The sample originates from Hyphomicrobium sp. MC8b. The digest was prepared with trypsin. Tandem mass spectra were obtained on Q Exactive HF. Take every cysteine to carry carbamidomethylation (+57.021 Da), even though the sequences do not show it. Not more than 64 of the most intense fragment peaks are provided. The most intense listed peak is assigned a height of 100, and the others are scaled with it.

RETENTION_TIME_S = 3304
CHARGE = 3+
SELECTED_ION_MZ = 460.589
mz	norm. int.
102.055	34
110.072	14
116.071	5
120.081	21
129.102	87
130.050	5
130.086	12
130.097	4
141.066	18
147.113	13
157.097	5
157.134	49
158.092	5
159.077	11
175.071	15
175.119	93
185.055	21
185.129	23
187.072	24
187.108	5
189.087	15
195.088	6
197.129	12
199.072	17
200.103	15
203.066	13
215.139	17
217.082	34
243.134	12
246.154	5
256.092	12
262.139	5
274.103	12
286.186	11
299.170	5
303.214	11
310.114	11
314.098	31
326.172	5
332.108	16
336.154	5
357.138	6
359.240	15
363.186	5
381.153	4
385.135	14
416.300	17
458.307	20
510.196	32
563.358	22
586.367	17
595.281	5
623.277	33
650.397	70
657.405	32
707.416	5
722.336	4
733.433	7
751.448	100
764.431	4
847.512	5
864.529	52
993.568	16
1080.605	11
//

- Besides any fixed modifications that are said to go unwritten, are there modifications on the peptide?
  No reportable modification.

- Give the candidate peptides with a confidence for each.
  IADSELTSFIKR
ID confidence: confident

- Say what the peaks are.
  175.119 y1
303.214 y2
416.300 y3
650.397 y5
751.448 y6
864.529 y7
993.568 y8
1080.605 y9
185.129 b2
158.092 y1-NH3
286.186 y2-NH3
733.433 y6-H2O
847.512 y7-NH3
157.134 a2
159.077 internal-AD-CO
175.071 internal-DS-CO
185.055 internal-DS-H2O
187.072 internal-AD
189.087 internal-TS
197.129 internal-LT-H2O
199.072 internal-SE-H2O
203.066 internal-DS
215.139 internal-LT
217.082 internal-SE
243.134 internal-EL
256.092 internal-ADS-H2O
274.103 internal-ADS
314.098 internal-DSE-H2O
332.108 internal-DSE
336.154 internal-TSF
102.055 imm(E)
120.081 imm(F)

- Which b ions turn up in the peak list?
  b2.

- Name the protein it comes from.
  30S ribosomal protein S1 (SAMN04488557_0384, A0A1I7MV01, Hyphomicrobium facile), residues 481 to 492.